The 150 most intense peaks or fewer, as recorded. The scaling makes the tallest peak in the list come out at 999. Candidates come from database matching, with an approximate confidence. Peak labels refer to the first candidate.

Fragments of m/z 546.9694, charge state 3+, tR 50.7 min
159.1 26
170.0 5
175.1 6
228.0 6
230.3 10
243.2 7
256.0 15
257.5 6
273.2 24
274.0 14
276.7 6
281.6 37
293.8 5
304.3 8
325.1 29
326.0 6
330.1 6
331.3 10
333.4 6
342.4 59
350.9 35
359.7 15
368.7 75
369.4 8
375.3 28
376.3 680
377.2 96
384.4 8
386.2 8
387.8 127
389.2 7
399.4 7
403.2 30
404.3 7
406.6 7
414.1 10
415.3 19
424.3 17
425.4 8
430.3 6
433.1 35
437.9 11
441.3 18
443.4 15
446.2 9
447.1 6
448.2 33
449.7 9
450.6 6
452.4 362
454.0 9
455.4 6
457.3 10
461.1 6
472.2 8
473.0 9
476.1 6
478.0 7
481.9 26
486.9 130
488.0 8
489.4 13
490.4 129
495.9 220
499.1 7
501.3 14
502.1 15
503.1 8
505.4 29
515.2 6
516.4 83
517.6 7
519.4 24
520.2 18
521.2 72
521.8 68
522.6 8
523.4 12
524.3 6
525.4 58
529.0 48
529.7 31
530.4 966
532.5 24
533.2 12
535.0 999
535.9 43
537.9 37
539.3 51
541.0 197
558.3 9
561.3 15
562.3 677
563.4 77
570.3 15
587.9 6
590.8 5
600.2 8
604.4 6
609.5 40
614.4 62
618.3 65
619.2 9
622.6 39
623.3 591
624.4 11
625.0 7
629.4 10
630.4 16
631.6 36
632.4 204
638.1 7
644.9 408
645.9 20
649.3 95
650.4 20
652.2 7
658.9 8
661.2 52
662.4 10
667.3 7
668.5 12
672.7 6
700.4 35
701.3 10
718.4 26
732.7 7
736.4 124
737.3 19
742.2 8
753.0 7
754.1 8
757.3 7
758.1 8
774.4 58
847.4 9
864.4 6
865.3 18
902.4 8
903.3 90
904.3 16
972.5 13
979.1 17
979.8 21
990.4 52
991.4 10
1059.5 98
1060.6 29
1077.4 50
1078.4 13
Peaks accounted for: 159.1 = W immonium | 273.2 = a1+ | 281.6 = y2++ | 325.1 = y3++ | 368.7 = y4++ | 376.3 = y1+ | 377.2 = y1+ M+1 | 387.8 = b5++ | 452.4 = b6++ | 486.9 = b7-H2O++ | 495.9 = b7++ | 530.4 = b8-H2O++ | 539.3 = b8++ | 541.0 = precursor-H2O+++ | 562.3 = y2+ | 563.4 = y2+ M+1 | 623.3 = b9-H2O++ | 632.4 = b9++ | 649.3 = y3+ | 650.4 = y3+ M+1 | 718.4 = y4-H2O+ | 736.4 = y4+ | 737.3 = y4+ M+1 | 774.4 = b5+ | 903.3 = b6+ | 904.3 = b6+ M+1 | 990.4 = b7+ | 991.4 = b7+ M+1 | 1059.5 = b8-H2O+ | 1060.6 = b8-H2O+ M+1 | 1077.4 = b8+ | 1078.4 = b8+ M+1
Hits:
#1 (tmt)-ALSC(cam)LESSWK(tmt) (0.99)
Modified residues: a TMT 6/10/11-plex tag on the N-terminus, carbamidomethylation on C4 and a TMT 6/10/11-plex tag on K10
Calculated monoisotopic mass: 1637.8853 Da
Mass error: +0.7 ppm
Intensity explained: 60%
Measured neutral mass: 1637.886 Da
Stretches of unproven order: A1-L5

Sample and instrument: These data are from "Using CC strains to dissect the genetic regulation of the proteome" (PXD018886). organism=Mus musculus. Cleavage enzyme: trypsin. The fragmentation method was CID, and the measurements were made on Orbitrap Fusion Lumos. Fragment masses are of low resolution, good to about 0.5 m/z.